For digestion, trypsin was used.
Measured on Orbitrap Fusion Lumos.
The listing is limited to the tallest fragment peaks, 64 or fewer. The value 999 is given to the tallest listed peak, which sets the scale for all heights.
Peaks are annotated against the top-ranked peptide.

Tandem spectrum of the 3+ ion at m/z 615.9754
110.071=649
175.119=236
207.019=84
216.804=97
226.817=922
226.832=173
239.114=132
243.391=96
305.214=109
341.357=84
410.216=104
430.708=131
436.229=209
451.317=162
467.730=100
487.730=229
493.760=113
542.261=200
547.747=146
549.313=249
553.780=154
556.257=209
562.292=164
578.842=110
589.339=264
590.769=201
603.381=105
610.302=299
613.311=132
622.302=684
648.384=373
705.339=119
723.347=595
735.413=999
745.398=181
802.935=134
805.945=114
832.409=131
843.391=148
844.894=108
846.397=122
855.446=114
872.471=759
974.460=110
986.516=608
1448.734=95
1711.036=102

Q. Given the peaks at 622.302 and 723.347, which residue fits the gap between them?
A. With a residue mass of 101.048, threonine (T) matches the gap of 101.045.

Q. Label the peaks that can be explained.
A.
110.071  imm. H
175.119  y1
239.114  int(TH)
305.214  tag ion
430.708  b5(2+)
436.229  y3
487.730  b6(2+)
493.760  y8(2+)
547.747  b7-NH3(2+)
549.313  y4
553.780  y9-NH3(2+)
556.257  b7(2+)
562.292  y9(2+)
590.769  b8-H2O(2+)
610.302  precursor-NH3(3+)
622.302  b3
648.384  y5
705.339  b4-H2O
723.347  b4
735.413  y6
855.446  y7-NH3
872.471  y7
974.460  b6
986.516  y8

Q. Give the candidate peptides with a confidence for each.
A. (tmtpro)-SDDTHNHSVLFNR (confident, 99%)

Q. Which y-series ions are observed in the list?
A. y1, y3, y4, y5, y6, y7, y8 and y9.